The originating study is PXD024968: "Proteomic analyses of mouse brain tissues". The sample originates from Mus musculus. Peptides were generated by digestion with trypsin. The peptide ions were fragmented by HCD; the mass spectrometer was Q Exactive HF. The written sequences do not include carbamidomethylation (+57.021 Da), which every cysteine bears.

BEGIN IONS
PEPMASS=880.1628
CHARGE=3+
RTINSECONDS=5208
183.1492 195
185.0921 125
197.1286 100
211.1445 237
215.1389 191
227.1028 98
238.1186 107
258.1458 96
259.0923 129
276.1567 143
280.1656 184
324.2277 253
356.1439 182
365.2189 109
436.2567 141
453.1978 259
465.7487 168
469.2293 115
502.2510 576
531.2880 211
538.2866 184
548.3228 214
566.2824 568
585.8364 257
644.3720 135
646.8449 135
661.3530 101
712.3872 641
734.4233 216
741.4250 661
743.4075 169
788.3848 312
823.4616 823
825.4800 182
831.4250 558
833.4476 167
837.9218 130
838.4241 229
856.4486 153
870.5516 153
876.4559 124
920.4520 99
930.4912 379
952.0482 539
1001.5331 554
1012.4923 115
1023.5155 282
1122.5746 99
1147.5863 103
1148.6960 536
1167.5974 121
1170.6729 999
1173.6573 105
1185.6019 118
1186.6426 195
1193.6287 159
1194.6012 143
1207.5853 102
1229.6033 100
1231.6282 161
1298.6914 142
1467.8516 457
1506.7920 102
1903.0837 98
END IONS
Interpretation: no confident match
Observed mass: 2637.467 Da